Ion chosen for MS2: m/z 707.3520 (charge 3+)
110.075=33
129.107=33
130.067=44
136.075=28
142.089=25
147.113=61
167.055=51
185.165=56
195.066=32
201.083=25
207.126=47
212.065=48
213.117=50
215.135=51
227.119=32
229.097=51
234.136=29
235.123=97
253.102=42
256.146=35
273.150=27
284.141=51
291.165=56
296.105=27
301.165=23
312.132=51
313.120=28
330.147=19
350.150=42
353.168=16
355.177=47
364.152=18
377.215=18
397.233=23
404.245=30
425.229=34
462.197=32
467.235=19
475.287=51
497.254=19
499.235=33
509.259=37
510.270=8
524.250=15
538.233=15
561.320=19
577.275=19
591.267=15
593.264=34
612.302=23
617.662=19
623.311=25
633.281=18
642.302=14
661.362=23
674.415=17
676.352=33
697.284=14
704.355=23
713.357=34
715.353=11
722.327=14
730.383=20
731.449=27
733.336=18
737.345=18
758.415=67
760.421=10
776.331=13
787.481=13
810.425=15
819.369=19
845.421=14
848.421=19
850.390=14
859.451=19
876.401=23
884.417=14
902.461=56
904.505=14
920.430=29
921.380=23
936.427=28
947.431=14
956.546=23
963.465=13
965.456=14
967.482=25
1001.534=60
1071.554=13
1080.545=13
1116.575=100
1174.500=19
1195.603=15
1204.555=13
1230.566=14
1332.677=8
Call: NNTLTPEPHDVGSPWAIGSK 0.99
Molecular formula: C93H142N26O31 | Monoisotopic mass: 2119.0334 Da | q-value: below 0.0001 | Precursor neutral mass: 2119.034 Da | Order not shown by the fragments: L4-H9, G12-S13, G18-S19
Explained peaks:
y1	147.113
b2-NH3	212.065
b2	229.097
y3-H2O	273.150
y3	291.165
b3-H2O	312.132
b3-NH3	313.120
b3	330.147
int(PWA)	355.177
y4	404.245
y5	475.287
int(PHDVGS)	593.264
b6-H2O	623.311
y6	661.362
y7	758.415
b8-NH3	850.390
y9	902.461
y10	1001.534
y11	1116.575
y13-H2O	1332.677

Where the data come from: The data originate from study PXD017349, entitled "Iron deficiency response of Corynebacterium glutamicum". Sample organism: Corynebacterium glutamicum ATCC 13032. Recorded for this sample: strain: ATCC 13032; genotype: wild type; material: cells; medium: glucose minimal medium; time: late exponential phase; treatment: regular iron; dose: 36 µM iron. Protease used: trypsin. Run on TripleTOF 6600.